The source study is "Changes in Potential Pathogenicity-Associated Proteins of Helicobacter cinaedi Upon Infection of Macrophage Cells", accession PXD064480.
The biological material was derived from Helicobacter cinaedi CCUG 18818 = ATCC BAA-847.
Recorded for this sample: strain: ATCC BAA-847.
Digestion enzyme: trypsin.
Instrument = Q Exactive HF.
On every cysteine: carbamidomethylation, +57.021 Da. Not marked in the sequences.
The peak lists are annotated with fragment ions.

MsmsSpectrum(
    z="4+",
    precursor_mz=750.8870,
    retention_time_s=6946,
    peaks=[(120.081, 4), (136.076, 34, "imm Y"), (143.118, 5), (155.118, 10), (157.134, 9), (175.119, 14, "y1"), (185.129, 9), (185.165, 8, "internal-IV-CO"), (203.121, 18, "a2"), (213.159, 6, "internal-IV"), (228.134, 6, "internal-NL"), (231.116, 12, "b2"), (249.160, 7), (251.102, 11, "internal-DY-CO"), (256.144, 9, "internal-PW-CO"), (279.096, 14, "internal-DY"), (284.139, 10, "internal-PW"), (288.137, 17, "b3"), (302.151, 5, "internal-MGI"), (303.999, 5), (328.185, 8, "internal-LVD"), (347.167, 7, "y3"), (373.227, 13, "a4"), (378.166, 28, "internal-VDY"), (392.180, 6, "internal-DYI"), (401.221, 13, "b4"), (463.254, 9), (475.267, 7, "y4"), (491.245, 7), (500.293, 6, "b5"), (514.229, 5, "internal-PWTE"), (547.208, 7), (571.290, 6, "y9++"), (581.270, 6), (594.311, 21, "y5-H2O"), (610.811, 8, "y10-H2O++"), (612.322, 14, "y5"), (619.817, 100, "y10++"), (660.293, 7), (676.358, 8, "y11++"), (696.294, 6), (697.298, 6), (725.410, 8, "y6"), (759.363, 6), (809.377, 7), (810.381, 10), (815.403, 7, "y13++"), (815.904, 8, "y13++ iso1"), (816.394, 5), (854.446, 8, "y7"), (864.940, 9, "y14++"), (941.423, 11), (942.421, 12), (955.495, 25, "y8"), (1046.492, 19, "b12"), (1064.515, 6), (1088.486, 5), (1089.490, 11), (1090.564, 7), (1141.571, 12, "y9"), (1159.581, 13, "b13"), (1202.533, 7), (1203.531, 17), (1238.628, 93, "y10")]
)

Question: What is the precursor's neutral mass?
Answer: The calculation (m/z − 1.00728) × 4 returns 2999.519 Da.

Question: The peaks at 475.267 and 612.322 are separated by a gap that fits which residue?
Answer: The residue matching the gap of 137.055 is histidine (H), residue mass 137.059.

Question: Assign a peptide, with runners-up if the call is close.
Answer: VMGIVSGSSGGNLLVDYIPWTEIHKGDR
Assignment confidence: 0.99

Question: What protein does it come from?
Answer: Cell shape-determining protein MreC (mreC, A0AAI8QI66), residues 182 to 209.

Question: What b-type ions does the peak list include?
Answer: b2, b3, b4, b5, b12 and b13.

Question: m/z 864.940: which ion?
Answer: mz=864.940; ion=y14++; description=the last 14 residues (VDYIPWTEIHKGDR), charge 2+